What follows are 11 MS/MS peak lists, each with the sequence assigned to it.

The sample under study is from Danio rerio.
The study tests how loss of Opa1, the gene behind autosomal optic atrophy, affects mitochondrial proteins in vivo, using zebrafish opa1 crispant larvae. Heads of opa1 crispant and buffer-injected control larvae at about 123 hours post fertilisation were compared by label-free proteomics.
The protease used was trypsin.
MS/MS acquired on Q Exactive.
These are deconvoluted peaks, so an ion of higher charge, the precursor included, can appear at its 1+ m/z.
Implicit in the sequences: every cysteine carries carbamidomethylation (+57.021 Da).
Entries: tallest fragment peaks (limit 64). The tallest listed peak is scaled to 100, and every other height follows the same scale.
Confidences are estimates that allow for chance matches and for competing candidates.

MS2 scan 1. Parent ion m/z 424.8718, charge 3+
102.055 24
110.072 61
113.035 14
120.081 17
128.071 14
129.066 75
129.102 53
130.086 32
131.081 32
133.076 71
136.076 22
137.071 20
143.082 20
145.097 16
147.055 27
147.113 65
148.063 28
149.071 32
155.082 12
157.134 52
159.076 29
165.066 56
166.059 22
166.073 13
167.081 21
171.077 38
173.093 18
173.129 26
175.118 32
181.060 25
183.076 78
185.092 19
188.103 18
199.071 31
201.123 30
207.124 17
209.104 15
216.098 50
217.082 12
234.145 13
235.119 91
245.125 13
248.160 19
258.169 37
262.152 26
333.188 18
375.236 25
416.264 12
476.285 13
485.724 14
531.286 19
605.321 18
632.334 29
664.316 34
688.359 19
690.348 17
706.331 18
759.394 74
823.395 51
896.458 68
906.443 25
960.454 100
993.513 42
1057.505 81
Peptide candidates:
- TNPHAM(ox)ETISR, 0.99
Mods: oxidation on M6
Molecular formula: C51H85N17O19S
Monoisotopic mass: 1271.5928 Da
Matched intensity: 35%
From protein: phosphoenolpyruvate carboxykinase (GTP) (pck2, Q6P3H6)
Location: 353-363
Interpreted peaks: 102.055 = immonium E, 110.072 = immonium H, 175.118 = y1, 188.103 = a2, 199.071 = b2-NH3, 216.098 = b2, 245.125 = y2-NH3, 262.152 = y2, 375.236 = y3, 476.285 = y4, 605.321 = y5, 688.359 = y6-CH4SO, 759.394 = y7-CH4SO, 823.395 = y7, 896.458 = y8-CH4SO, 960.454 = y8, 993.513 = y9-CH4SO, 1057.505 = y9

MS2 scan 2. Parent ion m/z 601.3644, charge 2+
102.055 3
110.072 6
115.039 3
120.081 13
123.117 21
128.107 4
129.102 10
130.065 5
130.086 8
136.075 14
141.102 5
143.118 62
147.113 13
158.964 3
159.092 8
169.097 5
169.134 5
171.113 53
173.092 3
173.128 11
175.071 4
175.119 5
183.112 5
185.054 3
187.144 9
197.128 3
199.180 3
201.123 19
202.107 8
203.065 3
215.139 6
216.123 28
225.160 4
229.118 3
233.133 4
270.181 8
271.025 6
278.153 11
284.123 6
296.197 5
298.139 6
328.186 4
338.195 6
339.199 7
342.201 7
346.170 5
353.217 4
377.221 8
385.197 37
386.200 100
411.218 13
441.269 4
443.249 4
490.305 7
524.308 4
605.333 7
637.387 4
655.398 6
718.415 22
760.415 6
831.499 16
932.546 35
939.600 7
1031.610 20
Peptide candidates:
- AVVTLLDLVMK, 0.99
Mods: none
Molecular formula: C55H100N12O15S
Monoisotopic mass: 1200.7152 Da
Matched intensity: 41%
From protein: small monomeric GTPase (rab27b, A0AB32T9E2)
Location: 201-211
Interpreted peaks: 129.102 = y1-H2O, 130.086 = y1-NH3, 143.118 = a2, 147.113 = y1, 171.113 = b2, 270.181 = b3, 278.153 = y2, 328.186 = internal-DLV, 342.201 = internal-LLD, 353.217 = b4-H2O, 377.221 = y3, 441.269 = internal-LDLV, 443.249 = internal-TLLD, 490.305 = y4, 605.333 = y5, 718.415 = y6, 831.499 = y7, 932.546 = y8, 1031.610 = y9

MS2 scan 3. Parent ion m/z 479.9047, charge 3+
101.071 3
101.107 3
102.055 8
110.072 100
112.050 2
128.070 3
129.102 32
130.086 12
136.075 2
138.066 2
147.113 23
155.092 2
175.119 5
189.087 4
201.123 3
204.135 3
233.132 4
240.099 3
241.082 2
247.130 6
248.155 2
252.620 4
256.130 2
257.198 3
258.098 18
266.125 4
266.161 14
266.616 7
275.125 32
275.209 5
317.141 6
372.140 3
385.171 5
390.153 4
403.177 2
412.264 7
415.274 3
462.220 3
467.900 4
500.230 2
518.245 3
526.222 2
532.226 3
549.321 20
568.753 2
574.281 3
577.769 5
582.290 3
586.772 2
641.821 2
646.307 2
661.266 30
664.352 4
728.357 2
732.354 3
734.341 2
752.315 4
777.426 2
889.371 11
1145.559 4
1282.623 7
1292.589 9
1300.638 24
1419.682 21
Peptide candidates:
- HHQEEIDHHKK, 0.99
Mods: none
Molecular formula: C61H92N22O19
Monoisotopic mass: 1436.6909 Da
Matched intensity: 74%
From protein: ATPase inhibitor B, mitochondrial (atp5if1b, Q1LYB6)
Location: 74-84
Interpreted peaks: 101.071 = immonium Q, 101.107 = immonium K, 102.055 = immonium E, 110.072 = immonium H, 129.102 = y1-H2O, 130.086 = y1-NH3, 138.066 = b2++, 147.113 = y1, 247.130 = a2, 257.198 = y2-H2O, 266.125 = internal-HQ, 266.161 = internal-HK, 266.616 = b4++, 275.125 = b2, 275.209 = y2, 385.171 = b3-H2O, 390.153 = internal-DHH, 403.177 = b3, 412.264 = y3, 518.245 = internal-DHHK, 532.226 = b4, 549.321 = y4, 582.290 = y9++, 641.821 = y10-H2O++, 646.307 = b10++, 661.266 = b5, 664.352 = y5, 777.426 = y6, 889.371 = b7, 1145.559 = y9-H2O, 1282.623 = y10-H2O, 1300.638 = y10

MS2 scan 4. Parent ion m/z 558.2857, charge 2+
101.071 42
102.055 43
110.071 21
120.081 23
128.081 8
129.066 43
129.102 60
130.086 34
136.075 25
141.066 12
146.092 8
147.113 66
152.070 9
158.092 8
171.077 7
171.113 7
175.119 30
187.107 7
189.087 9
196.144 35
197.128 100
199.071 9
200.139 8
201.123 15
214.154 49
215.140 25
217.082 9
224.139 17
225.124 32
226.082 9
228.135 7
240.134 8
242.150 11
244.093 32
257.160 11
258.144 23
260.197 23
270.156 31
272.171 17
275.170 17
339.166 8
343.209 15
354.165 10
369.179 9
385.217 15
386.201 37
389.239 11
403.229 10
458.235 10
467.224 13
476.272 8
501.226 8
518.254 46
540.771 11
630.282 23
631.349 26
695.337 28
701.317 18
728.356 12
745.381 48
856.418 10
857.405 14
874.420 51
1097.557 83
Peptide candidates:
- QLENLDQQK, 0.99
Mods: none
Molecular formula: C46H78N14O18
Monoisotopic mass: 1114.5619 Da
Matched intensity: 53%
From protein: V-type proton ATPase subunit H (atp6v1h, B0R0V8)
Location: 313-321
Interpreted peaks: 101.071 = a1, 102.055 = immonium E, 129.102 = y1-H2O, 130.086 = y1-NH3, 147.113 = y1, 200.139 = internal-NL-CO, 214.154 = a2, 224.139 = b2-H2O, 225.124 = b2-NH3, 226.082 = internal-EN-H2O, 228.135 = internal-NL, 242.150 = b2, 244.093 = internal-EN, 257.160 = y2-H2O, 258.144 = y2-NH3, 275.170 = y2, 354.165 = b3-NH3, 385.217 = y3-H2O, 386.201 = y3-NH3, 403.229 = y3, 467.224 = b4-H2O, 501.226 = y4-NH3, 518.254 = y4, 631.349 = y5, 695.337 = b6-H2O, 728.356 = y6-NH3, 745.381 = y6, 856.418 = y7-H2O, 857.405 = y7-NH3, 874.420 = y7

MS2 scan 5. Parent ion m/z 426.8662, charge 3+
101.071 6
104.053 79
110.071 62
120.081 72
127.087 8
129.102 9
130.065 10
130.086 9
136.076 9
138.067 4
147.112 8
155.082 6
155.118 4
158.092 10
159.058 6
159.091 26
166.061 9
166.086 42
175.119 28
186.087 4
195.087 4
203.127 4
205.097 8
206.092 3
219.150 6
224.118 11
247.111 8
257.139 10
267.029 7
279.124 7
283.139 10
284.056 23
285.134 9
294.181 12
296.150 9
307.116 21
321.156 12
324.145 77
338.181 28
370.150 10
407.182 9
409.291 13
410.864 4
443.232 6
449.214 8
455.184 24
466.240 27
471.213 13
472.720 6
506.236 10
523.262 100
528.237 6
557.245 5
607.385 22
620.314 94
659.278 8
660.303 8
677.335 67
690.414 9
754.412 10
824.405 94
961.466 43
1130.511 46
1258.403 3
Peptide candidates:
- MWHFGPGQYR, 0.99
Mods: none
Molecular formula: C60H79N17O13S
Monoisotopic mass: 1277.5764 Da
Matched intensity: 78%
Interpreted peaks: 101.071 = immonium Q, 104.053 = immonium M, 110.071 = immonium H, 120.081 = immonium F, 127.087 = internal-GP-CO, 136.076 = immonium Y, 155.082 = internal-GP, 158.092 = y1-NH3, 159.091 = immonium W, 175.119 = y1, 186.087 = internal-GQ, 205.097 = internal-FG, 257.139 = internal-HF-CO, 283.139 = internal-PGQ, 285.134 = internal-HF, 296.150 = internal-WH-CO, 321.156 = y2-NH3, 324.145 = internal-WH, 338.181 = y2, 407.182 = b7++, 449.214 = y3-NH3, 455.184 = b3, 466.240 = y3, 471.213 = b8++, 472.720 = y8-NH3++, 506.236 = y4-NH3, 523.262 = y4, 528.237 = internal-WHFG, 620.314 = y5, 659.278 = b5, 660.303 = y6-NH3, 677.335 = y6, 824.405 = y7, 961.466 = y8, 1130.511 = y9-NH3

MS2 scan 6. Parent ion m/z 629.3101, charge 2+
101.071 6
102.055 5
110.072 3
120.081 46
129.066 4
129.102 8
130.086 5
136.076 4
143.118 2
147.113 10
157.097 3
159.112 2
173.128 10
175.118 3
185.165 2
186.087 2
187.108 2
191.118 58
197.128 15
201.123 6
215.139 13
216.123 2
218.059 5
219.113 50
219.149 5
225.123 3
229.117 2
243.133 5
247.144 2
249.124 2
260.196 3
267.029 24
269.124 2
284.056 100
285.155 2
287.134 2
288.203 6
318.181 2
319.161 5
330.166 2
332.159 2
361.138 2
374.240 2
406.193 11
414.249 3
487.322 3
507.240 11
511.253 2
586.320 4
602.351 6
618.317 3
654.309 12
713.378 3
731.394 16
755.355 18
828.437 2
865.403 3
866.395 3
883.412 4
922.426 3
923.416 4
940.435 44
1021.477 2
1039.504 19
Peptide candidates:
- AFVGQTFTSGDK, 0.99
Mods: none
Molecular formula: C56H84N14O19
Monoisotopic mass: 1256.6037 Da
Matched intensity: 56%
From protein: Phosphoglucomutase-1 (pgm1, Q7SXW7)
Location: 452-463
Interpreted peaks: 101.071 = immonium Q, 120.081 = immonium F, 129.102 = y1-H2O, 130.086 = y1-NH3, 147.113 = y1, 157.097 = internal-VG, 186.087 = internal-GQ, 191.118 = a2, 219.113 = b2, 219.149 = internal-FV-CO, 247.144 = internal-FV, 249.124 = internal-TF, 269.124 = internal-GQT-H2O, 285.155 = internal-VGQ, 287.134 = internal-GQT, 318.181 = b3, 319.161 = y3, 361.138 = internal-TSGD, 406.193 = y4, 507.240 = y5, 511.253 = y10-H2O++, 654.309 = y6, 755.355 = y7, 865.403 = y8-H2O, 866.395 = y8-NH3, 883.412 = y8, 922.426 = b9-NH3, 923.416 = y9-NH3, 940.435 = y9, 1039.504 = y10

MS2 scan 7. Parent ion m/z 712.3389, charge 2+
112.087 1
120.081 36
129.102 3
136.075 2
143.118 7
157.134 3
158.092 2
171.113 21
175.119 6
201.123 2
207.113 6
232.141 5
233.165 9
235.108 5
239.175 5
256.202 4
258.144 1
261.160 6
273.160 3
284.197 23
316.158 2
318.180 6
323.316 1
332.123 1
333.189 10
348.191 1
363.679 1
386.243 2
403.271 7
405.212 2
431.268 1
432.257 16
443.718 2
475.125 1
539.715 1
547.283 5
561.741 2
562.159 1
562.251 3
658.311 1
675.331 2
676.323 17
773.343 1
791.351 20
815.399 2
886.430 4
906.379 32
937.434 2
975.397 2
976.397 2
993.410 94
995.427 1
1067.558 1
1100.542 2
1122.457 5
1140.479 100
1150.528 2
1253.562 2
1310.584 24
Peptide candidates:
- IGIFSDDEDVTGR, 0.99
Mods: none
Molecular formula: C60H94N16O24
Monoisotopic mass: 1422.6627 Da
Matched intensity: 91%
From protein: Calcium-transporting ATPase (atp2a1, Q642Z0)
Location: 639-651
Interpreted peaks: 112.087 = immonium R-NH3, 120.081 = immonium F, 143.118 = a2, 158.092 = y1-NH3, 171.113 = b2, 175.119 = y1, 201.123 = internal-VT, 207.113 = internal-FS-CO, 232.141 = y2, 233.165 = internal-IF-CO, 235.108 = internal-FS, 256.202 = a3, 258.144 = internal-VTG, 261.160 = internal-IF, 284.197 = b3, 316.158 = y3-NH3, 318.180 = internal-GIF, 333.189 = y3, 348.191 = internal-IFS, 403.271 = a4, 405.212 = internal-GIFS, 431.268 = b4, 432.257 = y4, 547.283 = y5, 561.741 = y10-H2O++, 658.311 = y6-H2O, 676.323 = y6, 773.343 = y7-H2O, 791.351 = y7, 906.379 = y8, 975.397 = y9-H2O, 976.397 = y9-H2O 13C, 993.410 = y9, 1140.479 = y10, 1253.562 = y11, 1310.584 = y12

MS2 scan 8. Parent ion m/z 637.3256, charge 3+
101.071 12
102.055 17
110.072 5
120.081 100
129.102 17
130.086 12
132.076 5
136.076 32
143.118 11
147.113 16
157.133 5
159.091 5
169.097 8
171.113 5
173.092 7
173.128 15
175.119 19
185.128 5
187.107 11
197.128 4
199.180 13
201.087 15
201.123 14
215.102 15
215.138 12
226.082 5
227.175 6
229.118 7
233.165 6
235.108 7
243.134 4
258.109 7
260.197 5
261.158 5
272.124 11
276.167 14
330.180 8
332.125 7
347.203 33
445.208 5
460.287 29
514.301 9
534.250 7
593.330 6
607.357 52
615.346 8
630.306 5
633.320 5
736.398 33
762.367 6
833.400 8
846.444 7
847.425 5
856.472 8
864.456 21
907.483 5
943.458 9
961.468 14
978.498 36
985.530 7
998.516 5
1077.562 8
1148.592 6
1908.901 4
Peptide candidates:
- VDFSLAEAVNQEFLATR, 0.99
Mods: none
Molecular formula: C85H132N22O28
Monoisotopic mass: 1908.9581 Da
Matched intensity: 70%
From protein: Peripherin (prph, Q502Q7)
Location: 54-70
Interpreted peaks: 101.071 = immonium Q, 102.055 = immonium E, 120.081 = immonium F, 143.118 = internal-AV-CO, 157.133 = internal-LA-CO, 171.113 = internal-AV, 173.092 = internal-AT, 173.128 = internal-SL-CO, 175.119 = y1, 185.128 = internal-LA, 187.107 = a2, 201.087 = internal-AE, 201.123 = internal-SL, 215.102 = b2, 233.165 = internal-FL-CO, 235.108 = internal-FS, 258.109 = internal-QE, 261.158 = internal-FL, 272.124 = internal-AEA, 276.167 = y2, 330.180 = y3-NH3, 347.203 = y3, 460.287 = y4, 607.357 = y5, 633.320 = b6, 736.398 = y6, 762.367 = b7, 833.400 = b8, 846.444 = y7-H2O, 847.425 = y7-NH3, 864.456 = y7, 961.468 = y8-NH3, 978.498 = y8, 1077.562 = y9, 1148.592 = y10

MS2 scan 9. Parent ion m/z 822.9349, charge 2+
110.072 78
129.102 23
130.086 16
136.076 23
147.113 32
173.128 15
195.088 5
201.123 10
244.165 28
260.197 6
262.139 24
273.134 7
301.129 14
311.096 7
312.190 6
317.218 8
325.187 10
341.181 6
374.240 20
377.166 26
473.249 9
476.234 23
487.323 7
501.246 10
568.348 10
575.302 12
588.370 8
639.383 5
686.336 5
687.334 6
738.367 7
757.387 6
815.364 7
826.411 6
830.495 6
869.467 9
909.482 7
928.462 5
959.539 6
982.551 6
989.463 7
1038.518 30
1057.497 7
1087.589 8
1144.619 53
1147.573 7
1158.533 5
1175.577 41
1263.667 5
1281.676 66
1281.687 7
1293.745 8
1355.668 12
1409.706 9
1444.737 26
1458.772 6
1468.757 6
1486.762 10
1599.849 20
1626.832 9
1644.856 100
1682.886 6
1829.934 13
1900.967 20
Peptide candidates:
- SLYHGQELETLGGLK, 0.99
Mods: none
Molecular formula: C73H117N19O24
Monoisotopic mass: 1643.8519 Da
Matched intensity: 58%
From protein: Transforming growth factor-beta-induced protein ig-h3 (tgfbi, Q7T1R2)
Location: 441-455
Interpreted peaks: 110.072 = immonium H, 129.102 = y1-H2O, 130.086 = y1-NH3, 136.076 = immonium Y, 147.113 = y1, 173.128 = a2, 195.088 = internal-HG, 201.123 = b2, 260.197 = y2, 273.134 = internal-YH-CO, 301.129 = internal-YH, 317.218 = y3, 374.240 = y4, 473.249 = a4, 487.323 = y5, 501.246 = b4, 588.370 = y6, 815.364 = b7, 830.495 = y8, 928.462 = b8, 959.539 = y9, 1057.497 = b9, 1087.589 = y10, 1144.619 = y11, 1158.533 = b10, 1263.667 = y12-H2O, 1281.676 = y12, 1444.737 = y13, 1644.856 = precursor

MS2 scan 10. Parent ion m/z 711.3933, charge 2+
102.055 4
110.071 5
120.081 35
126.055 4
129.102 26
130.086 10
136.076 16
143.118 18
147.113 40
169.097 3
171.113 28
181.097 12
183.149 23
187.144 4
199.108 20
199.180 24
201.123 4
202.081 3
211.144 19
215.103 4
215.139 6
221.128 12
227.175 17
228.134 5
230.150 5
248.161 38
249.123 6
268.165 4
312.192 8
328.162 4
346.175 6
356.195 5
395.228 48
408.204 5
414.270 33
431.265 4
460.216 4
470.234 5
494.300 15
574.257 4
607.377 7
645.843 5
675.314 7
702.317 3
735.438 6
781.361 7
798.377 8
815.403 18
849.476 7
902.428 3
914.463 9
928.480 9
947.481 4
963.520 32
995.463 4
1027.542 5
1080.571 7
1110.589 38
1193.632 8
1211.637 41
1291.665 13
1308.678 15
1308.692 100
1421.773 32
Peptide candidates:
- IPTFNNQLVFTK, 0.99
Mods: none
Molecular formula: C67H104N16O18
Monoisotopic mass: 1420.7715 Da
Matched intensity: 76%
From protein: Calpain-3 (capn3a, A0A8M6Z1H5)
Location: 163-174
Interpreted peaks: 120.081 = immonium F, 129.102 = y1-H2O, 130.086 = y1-NH3, 147.113 = y1, 171.113 = internal-PT-CO, 181.097 = internal-PT-H2O, 183.149 = a2, 199.108 = internal-PT, 211.144 = b2, 221.128 = internal-TF-CO, 230.150 = y2-H2O, 248.161 = y2, 249.123 = internal-TF, 312.192 = b3, 328.162 = internal-PTF-H2O, 346.175 = internal-PTF, 395.228 = y3, 460.216 = internal-PTFN, 470.234 = internal-NNQL, 494.300 = y4, 574.257 = internal-PTFNN, 607.377 = y5, 645.843 = y11-H2O++, 702.317 = internal-PTFNNQ, 735.438 = y6, 798.377 = b7-NH3, 815.403 = b7, 849.476 = y7, 928.480 = b8, 963.520 = y8, 1027.542 = b9, 1110.589 = y9, 1193.632 = y10-H2O, 1211.637 = y10, 1291.665 = y11-NH3, 1308.692 = y11, 1421.773 = precursor

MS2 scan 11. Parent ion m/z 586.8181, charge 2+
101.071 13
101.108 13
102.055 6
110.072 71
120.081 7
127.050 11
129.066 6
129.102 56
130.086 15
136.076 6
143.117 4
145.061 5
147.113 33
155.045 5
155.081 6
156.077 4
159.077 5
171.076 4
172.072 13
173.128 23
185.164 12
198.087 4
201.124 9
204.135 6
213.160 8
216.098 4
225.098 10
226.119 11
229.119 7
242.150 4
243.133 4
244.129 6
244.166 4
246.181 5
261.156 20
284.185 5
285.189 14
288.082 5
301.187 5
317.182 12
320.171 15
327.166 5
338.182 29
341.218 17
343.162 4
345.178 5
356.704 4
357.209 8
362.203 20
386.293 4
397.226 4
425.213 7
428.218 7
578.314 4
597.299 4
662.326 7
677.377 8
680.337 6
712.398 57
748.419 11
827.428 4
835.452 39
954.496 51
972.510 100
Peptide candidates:
- SLHSATTITNK, 0.99
Mods: none
Molecular formula: C49H85N15O18
Monoisotopic mass: 1171.6197 Da
Matched intensity: 64%
Interpreted peaks: 101.108 = immonium K, 110.072 = immonium H, 129.102 = y1-H2O, 130.086 = y1-NH3, 147.113 = y1, 159.077 = internal-SA, 173.128 = a2, 198.087 = internal-TN-H2O, 201.124 = b2, 216.098 = internal-TN, 225.098 = internal-HS, 244.129 = y2-NH3, 261.156 = y2, 320.171 = b3-H2O, 338.182 = b3, 345.178 = y3-NH3, 362.203 = y3, 425.213 = b4, 597.299 = b6, 677.377 = y6, 680.337 = b7-H2O, 748.419 = y7, 835.452 = y8, 954.496 = y9-H2O, 972.510 = y9